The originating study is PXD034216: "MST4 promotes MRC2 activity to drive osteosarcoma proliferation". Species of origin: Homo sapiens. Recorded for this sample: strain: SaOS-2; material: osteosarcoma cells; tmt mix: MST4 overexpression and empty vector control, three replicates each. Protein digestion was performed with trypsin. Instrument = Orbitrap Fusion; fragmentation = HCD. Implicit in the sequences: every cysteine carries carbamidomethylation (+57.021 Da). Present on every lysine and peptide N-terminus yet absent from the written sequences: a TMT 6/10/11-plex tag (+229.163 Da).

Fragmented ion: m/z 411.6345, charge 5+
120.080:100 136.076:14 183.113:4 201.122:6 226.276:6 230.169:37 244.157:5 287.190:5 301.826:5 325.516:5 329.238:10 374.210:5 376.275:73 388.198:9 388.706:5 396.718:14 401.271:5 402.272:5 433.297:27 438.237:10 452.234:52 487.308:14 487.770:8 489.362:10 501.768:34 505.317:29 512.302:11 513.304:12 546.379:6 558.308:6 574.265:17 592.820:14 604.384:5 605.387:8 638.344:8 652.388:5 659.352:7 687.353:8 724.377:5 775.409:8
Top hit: HGVDHQVISVTFEK
Assignment confidence: near certain
PTMs: only the fixed ones; Elemental formula: C87[13C]8H150N22[15N]2O26; Monoisotopic mass: 2053.1362 Da; Precursor mass error: -0.0 ppm; Bond coverage: 8 of 13; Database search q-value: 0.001; Protein match: Spliceosome associated factor 3, U4/U6 recycling protein (SART3, Q15020); Location: 392-405; Stretches of unproven order: H1-D4, S9-T11
Fragment assignments: 120.080 = Imm-F, 183.113 = int. IS-H2O, 201.122 = int. IS, 230.169 = cleaved tag, 244.157 = y2-H2O^2, 301.826 = b6^3, 376.275 = y1, 452.234 = b6^2, 487.308 = y2-H2O, 501.768 = b7^2, 505.317 = y2, 558.308 = b8^2, 592.820 = b9-H2O^2, 638.344 = b4, 652.388 = y3, 775.409 = b5